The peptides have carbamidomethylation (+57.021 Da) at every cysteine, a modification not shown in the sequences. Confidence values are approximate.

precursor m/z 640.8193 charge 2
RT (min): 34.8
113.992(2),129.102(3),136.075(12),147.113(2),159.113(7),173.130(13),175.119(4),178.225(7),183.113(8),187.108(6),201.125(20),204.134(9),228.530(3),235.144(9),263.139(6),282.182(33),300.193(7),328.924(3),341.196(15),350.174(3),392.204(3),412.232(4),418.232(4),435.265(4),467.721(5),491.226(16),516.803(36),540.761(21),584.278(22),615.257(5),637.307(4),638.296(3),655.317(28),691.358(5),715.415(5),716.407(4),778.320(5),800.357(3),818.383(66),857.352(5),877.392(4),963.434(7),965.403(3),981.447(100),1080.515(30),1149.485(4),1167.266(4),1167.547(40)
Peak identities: 147.113 (y1 +K); 204.134 (y2 +G); 341.196 (y3 +H); 412.232 (y4 +A); 655.317 (y6 +NE); 818.383 (y7 +Y); 981.447 (y8 +Y); 491.226 (y8²⁺); 1080.515 (y9 +V); 540.761 (y9²⁺); 1167.547 (y10 +S); 584.278 (y10²⁺); 201.125 (b2 +IS); 300.193 (b3 +V); 129.102 (y1-H2O); 187.108 (y2-NH3); 637.307 (y6-H2O); 638.296 (y6-NH3); 963.434 (y8-H2O); 183.113 (b2-H2O); 282.182 (b3-H2O); 173.130 (a2); 235.144 (VY-CO internal); 263.139 (VY internal); 350.174 (SVY internal); 136.075 (immonium Y)
Likeliest peptide: ISVYYNEAHGK (99%)
Monoisotopic mass: 1279.6197 Da | Error: +3.4 ppm | Matched intensity: 80% | Neutral mass: 1279.624 Da

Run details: Proteins were subjected to digestion with trypsin. MS instrument: Orbitrap Fusion Lumos | fragmentation: HCD.